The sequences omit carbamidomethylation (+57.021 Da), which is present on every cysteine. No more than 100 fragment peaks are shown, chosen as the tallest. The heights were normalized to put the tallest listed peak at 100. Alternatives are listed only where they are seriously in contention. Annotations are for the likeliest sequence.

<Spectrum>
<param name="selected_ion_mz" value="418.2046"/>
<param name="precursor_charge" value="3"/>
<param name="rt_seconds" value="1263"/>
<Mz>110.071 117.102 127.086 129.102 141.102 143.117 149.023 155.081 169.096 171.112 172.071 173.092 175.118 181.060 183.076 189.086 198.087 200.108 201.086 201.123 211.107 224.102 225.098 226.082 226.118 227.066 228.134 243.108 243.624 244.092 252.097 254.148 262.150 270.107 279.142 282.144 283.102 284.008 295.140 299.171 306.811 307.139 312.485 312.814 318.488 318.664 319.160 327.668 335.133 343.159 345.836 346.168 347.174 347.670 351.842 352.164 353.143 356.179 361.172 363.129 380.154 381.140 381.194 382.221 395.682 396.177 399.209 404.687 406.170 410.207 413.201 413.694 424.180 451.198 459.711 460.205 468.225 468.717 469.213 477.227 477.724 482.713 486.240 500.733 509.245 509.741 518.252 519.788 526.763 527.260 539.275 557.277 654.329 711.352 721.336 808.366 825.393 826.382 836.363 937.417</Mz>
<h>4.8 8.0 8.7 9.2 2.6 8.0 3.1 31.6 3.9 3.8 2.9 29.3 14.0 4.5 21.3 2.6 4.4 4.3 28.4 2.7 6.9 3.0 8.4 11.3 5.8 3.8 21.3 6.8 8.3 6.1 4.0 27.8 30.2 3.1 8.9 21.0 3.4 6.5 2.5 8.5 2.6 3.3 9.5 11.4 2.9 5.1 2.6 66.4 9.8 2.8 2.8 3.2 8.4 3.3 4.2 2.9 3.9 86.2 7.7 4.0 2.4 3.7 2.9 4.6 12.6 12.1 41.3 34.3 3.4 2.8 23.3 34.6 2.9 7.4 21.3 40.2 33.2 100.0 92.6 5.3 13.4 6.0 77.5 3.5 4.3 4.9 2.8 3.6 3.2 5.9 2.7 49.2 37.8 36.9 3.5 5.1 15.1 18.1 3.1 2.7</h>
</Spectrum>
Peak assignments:
110.071	immonium H
127.086	internal-GP-CO
141.102	internal-PA-CO
143.117	internal-AV-CO
155.081	internal-GP
169.096	internal-PA
171.112	internal-AV
172.071	internal-NG
173.092	a2
175.118	y1
183.076	b2-H2O
200.108	y3++
201.086	b2
225.098	internal-SH
226.118	internal-GPA
228.134	internal-VQ
243.108	internal-QN
243.624	y4++
262.150	y2
279.142	y5++
282.144	b3-H2O
299.171	internal-AVQ
318.488	y9+++
318.664	y6-H2O++
327.668	y6++
347.174	y7-H2O++
356.179	y7++
381.194	y3-H2O
399.209	y3
404.687	y8-NH3++
413.201	y8++
468.225	y4-H2O
468.717	y9-NH3++
469.213	y4-NH3
477.227	y9++
486.240	y4
518.252	y10-NH3++
526.763	y10++
557.277	y5
654.329	y6
711.352	y7
808.366	y8-NH3
825.393	y8
Putative peptide: EAVQNGPASHSR (0.99)
Molecular formula: C50H81N19O19; Monoisotopic mass: 1251.5956 Da; Precursor error: -2.9 ppm; Share of listed intensity explained: 71%; Protein match: Raftlin (RFTN1, Q14699); Protein's organism: Homo sapiens; Measured neutral mass: 1251.592 Da; Residues the ladder does not order: E1-A2

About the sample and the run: The sample was obtained from Homo sapiens. Fragmentation method: HCD.